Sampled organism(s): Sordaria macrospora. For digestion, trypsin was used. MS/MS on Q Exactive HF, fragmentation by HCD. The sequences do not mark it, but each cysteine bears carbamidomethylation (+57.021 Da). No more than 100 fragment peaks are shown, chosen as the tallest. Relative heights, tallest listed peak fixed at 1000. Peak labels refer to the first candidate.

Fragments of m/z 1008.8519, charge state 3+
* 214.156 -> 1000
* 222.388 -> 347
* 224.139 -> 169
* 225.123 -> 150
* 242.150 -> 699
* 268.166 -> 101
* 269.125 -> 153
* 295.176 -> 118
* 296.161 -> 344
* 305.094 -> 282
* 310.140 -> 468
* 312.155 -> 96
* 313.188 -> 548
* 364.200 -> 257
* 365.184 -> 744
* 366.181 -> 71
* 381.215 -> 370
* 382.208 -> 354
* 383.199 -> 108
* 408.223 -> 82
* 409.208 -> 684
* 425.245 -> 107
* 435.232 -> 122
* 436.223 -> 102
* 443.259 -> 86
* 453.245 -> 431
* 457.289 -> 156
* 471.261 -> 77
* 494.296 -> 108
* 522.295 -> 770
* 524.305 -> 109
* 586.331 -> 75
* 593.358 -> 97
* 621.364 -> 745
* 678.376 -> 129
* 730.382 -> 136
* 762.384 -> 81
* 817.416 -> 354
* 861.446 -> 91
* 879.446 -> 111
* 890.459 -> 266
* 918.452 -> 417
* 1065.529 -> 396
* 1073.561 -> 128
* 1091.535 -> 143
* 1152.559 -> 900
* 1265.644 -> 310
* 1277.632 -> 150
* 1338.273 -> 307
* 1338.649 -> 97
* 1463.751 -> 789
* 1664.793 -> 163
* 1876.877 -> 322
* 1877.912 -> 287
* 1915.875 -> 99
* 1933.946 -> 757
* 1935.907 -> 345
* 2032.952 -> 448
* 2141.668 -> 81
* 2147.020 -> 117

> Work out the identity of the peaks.
457.289 is y4, 586.331 is y5, 730.382 is y7, 817.416 is y8, 409.208 is y8²⁺, 918.452 is y9, 1065.529 is y10, 1152.559 is y11, 1265.644 is y12, 1463.751 is y14, 1664.793 is y16, 1876.877 is y18, 1933.946 is y19, 1073.561 is y21²⁺, 1277.632 is y25²⁺, 242.150 is b2, 313.188 is b3, 471.261 is b5, 879.446 is b9, 224.139 is b2-H2O, 225.123 is b2-NH3, 295.176 is b3-H2O, 296.161 is b3-NH3, 382.208 is b4-H2O, 383.199 is b4-NH3, 453.245 is b5-H2O, 762.384 is b8-H2O, 861.446 is b9-H2O, 214.156 is a2, 443.259 is a5, 310.140 is int(PPD), 312.155 is int(PDV), 524.305 is int(PDVIV)

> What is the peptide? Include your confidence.
QLASAPPDVIVGPDSNPTLSFTSGSEGRPK 0.99

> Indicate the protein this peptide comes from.
Alpha-aminoadipate reductase (SMACR_01210, A0A8S8ZNX2), residues 184 to 213.

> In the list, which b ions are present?
b2, b3, b5 and b9.

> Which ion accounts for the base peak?
m/z 214.156 is a2: the first 2 residues (QL), charge 1+, minus CO.

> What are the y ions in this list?
y4, y5, y7, y8, y9, y10, y11, y12, y14, y16, y18, y19, y21 and y25.